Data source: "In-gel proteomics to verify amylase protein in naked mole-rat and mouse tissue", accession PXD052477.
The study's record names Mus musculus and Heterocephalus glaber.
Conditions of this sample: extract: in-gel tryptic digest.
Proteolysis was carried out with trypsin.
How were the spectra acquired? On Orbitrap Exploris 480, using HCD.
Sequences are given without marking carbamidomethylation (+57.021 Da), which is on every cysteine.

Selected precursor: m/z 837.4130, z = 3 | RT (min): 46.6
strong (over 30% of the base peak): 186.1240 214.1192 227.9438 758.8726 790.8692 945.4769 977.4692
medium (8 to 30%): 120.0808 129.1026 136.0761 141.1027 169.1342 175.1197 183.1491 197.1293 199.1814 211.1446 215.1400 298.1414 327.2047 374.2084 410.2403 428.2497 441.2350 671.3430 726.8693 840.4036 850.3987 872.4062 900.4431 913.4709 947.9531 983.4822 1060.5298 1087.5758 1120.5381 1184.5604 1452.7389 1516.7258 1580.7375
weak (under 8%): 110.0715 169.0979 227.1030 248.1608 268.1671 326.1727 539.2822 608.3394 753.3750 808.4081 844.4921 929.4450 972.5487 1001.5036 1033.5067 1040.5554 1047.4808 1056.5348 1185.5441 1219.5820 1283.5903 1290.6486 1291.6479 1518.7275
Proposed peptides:
1. NVITEPIYPEAVHM(+15.99)FAVNM(+15.99)FR	99%
Modifications: oxidation on M14 and oxidation on M19; Molecular formula: C114H172N28O32S2; Monoisotopic mass: 2509.2134 Da; Share of listed intensity explained: 69%; Cleavages seen: 11 of 20; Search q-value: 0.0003; Protein's organism: Mus musculus
Fragment matches: 175.1197 y1+, 753.3750 y6+, 900.4431 y7+, 1047.4808 y8+, 1283.5903 y10+, 1580.7375 y13+, 790.8692 y13++, 872.4062 y14++, 977.4692 y16++, 214.1192 b2+, 327.2047 b3+, 428.2497 b4+, 983.4822 y8-CH4SO+, 1120.5381 y9-CH4SO+, 1290.6486 y11-CH4SO+, 758.8726 y13-CH4SO++, 840.4036 y14-CH4SO++, 945.4769 y16-CH4SO++, 410.2403 b4-H2O+, 539.2822 b5-H2O+, 913.4709 b8-NH3+, 186.1240 a2+, 183.1491 int. PI-CO, 197.1293 int. IT-H2O, 211.1446 int. PI, 215.1400 int. IT, 227.1030 int. EP, 298.1414 int. PEA, 374.2084 int. PIY, 441.2350 int. ITEP, 671.3430 int. PIYPEA, 110.0715 imm H, 120.0808 imm F, 136.0761 imm Y, 1291.6479 y11-CH4SO+ 13C